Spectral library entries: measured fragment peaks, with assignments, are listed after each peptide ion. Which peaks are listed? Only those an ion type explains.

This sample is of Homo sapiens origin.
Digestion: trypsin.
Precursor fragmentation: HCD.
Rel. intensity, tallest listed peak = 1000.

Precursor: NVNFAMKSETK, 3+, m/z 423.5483
102.056(120) [E immonium]
104.053(164) [M immonium]
120.081(582) [F immonium]
129.102(1000) [y(1)-18]
130.086(242) [y(1)-17]
147.113(268) [y(1)]
186.124(775) [a(2)]
197.092(148) [b(2)-17]
214.119(152) [b(2)]
230.150(50) [y(2)-18]
248.160(544) [y(2)]
333.156(62) [int(NFA)]
359.191(49) [y(3)-18]
362.188(180) [y(6)^2+]
397.708(208) [y(7)^2+]
446.225(58) [y(4)-18]
464.235(422) [y(4)]
471.242(216) [y(8)^2+]
528.260(208) [y(9)^2+]
592.336(218) [y(5)]
723.370(261) [y(6)]
794.406(286) [y(7)]
Probability correct: 99%

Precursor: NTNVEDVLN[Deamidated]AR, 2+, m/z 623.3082
158.092(25) [y(1)-17]
175.119(90) [y(1)]
186.124(128) [int(NV-28)]
188.103(178) [a(2)]
198.087(78) [b(2)-18]
199.071(157) [b(2)-17]
214.118(64) [int(NV)]
216.098(730) [b(2)]
229.129(26) [y(2)-17]
246.156(1000) [y(2)]
312.131(23) [b(3)-18]
313.114(66) [b(3)-17]
315.166(24) [int(TNV)]
330.142(112) [b(3)]
343.162(22) [int(NVE)]
361.183(155) [y(3)]
401.215(29) [a(4)]
412.183(21) [b(4)-17]
429.211(76) [b(4)]
458.190(18) [int(NVED)]
474.267(156) [y(4)]
573.336(318) [y(5)]
670.356(18) [y(6)-18]
671.342(19) [y(6)-17]
688.363(414) [y(6)]
817.403(544) [y(7)]
916.475(231) [y(8)]
1013.486(95) [y(9)-17]
1030.517(234) [y(9)]
Probability correct: 99%

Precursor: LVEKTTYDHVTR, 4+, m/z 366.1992
110.072(607) [H immonium]
136.076(626) [Y immonium]
175.120(292) [y(1)]
185.165(634) [a(2)]
213.161(117) [b(2)]
256.652(288) [y(4)^2+]
276.167(259) [y(2)]
375.235(492) [y(3)]
395.698(539) [y(6)^2+]
446.218(248) [y(7)^2+]
450.236(560) [y(11)^3+]
487.738(193) [y(8)-18^2+]
496.744(1000) [y(8)^2+]
512.295(536) [y(4)]
552.282(153) [y(9)-17^2+]
560.794(259) [y(9)^2+]
627.322(325) [y(5)]
790.390(245) [y(6)]
Probability correct: 99%

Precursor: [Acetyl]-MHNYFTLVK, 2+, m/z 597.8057
110.072(1000) [H immonium]
120.082(139) [F immonium]
129.103(515) [y(1)-18]
130.087(477) [y(1)-17]
136.077(168) [Y immonium]
146.065(84) [a(1)]
147.114(892) [y(1)]
246.183(445) [y(2)]
252.111(190) [int(HN)]
278.116(77) [int(NY)]
293.109(72) [b(2)-18]
311.118(507) [b(2)]
359.268(106) [y(3)]
409.672(65) [b(6)-18^2+]
425.162(427) [b(3)]
460.315(115) [y(4)]
511.281(853) [y(8)^2+]
526.234(75) [int(NYFT)]
588.227(516) [b(4)]
588.802(139) [precursor-18^2+]
607.389(120) [y(5)]
735.295(299) [b(5)]
770.452(291) [y(6)]
818.334(828) [b(6)-18]
836.345(363) [b(6)]
884.495(603) [y(7)]
931.417(312) [b(7)-18]
949.433(121) [b(7)]
1021.556(106) [y(8)]
Probability correct: 99%

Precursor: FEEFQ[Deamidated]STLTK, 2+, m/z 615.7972
120.081(625) [F immonium]
129.102(35) [y(1)-18]
130.086(27) [y(1)-17]
147.113(48) [y(1)]
230.150(20) [y(2)-18]
248.161(108) [y(2)]
249.123(1000) [a(2)]
259.108(32) [b(2)-18]
277.118(917) [b(2)]
361.244(59) [y(3)]
378.166(15) [a(3)]
388.150(59) [b(3)-18]
406.161(224) [b(3)]
462.292(73) [y(4)]
525.236(12) [a(4)]
531.312(12) [y(5)-18]
549.325(276) [y(5)]
553.233(33) [b(4)]
606.797(17) [precursor-18^2+]
660.356(40) [y(6)-18]
678.367(262) [y(6)]
682.271(10) [b(5)]
807.429(10) [y(7)-18]
825.435(467) [y(7)]
936.467(160) [y(8)-18]
954.478(929) [y(8)]
1065.508(40) [y(9)-18]
1083.521(104) [y(9)]
Probability correct: 99%